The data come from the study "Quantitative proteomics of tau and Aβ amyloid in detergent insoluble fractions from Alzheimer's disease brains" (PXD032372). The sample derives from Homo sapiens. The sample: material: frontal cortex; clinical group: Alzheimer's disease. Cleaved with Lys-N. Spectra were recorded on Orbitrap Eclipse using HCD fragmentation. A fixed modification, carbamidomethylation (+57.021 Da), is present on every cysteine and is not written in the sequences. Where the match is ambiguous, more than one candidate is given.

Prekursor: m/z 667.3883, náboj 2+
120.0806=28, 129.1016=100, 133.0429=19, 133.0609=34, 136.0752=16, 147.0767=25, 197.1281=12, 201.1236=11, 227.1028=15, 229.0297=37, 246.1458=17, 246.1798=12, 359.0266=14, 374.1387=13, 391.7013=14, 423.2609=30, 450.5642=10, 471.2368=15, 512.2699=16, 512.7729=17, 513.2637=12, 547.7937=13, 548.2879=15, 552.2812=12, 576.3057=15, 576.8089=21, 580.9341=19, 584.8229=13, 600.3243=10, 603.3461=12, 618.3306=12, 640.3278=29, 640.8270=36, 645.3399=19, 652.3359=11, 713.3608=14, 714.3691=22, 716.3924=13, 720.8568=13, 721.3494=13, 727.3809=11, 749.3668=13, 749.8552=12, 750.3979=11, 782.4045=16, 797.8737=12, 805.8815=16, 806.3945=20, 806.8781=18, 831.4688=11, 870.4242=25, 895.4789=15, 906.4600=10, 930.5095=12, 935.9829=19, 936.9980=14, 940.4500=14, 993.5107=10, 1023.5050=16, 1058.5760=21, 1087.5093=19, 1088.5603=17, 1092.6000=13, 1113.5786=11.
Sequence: KLVDKFLEDVK
Certainty: 90%
Alternative assignments: none
Modified residues: none | Explained intensity: 16% | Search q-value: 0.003 | Protein match: Alpha-1-antitrypsin (SERPINA1, P01009) | Species: Homo sapiens
Ion assignments: Imm-F = 120.0806, y1-18 = 129.1016, y2 = 246.1798, y5 = 603.3461, y6 = 750.3979, y8 = 993.5107, y9 = 1092.6000